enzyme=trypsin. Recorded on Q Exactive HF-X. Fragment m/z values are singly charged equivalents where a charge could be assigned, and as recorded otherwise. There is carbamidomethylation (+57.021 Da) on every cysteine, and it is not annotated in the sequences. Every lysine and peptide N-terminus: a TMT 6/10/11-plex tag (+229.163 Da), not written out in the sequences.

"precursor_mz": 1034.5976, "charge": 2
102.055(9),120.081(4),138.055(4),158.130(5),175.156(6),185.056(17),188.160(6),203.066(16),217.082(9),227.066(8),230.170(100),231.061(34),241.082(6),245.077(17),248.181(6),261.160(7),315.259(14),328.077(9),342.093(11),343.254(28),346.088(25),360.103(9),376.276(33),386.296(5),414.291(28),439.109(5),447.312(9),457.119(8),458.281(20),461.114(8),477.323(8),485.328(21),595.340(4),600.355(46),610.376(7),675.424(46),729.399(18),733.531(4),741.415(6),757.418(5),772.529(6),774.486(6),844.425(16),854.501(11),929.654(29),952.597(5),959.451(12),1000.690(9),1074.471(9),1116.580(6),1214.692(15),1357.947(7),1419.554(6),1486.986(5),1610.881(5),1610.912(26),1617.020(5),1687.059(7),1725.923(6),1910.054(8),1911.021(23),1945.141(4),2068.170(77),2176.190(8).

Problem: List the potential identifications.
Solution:
1) LDHKFDLMYAK 0.99

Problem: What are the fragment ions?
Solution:
120.081  immonium F
230.170  cleaved tag
315.259  a1
343.254  b1
376.276  y1
447.312  y2
458.281  b2
595.340  b3
610.376  y3
741.415  y4
757.418  int DHKF
854.501  y5
952.597  b4
1214.692  b6
1610.912  y9

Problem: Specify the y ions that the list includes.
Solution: y1, y2, y3, y4, y5 and y9.

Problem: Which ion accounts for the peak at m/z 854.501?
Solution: m/z 854.501 corresponds to y5, i.e. the last 5 residues (LMYAK), charge 1+.

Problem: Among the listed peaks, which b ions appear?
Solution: b1, b2, b3, b4 and b6.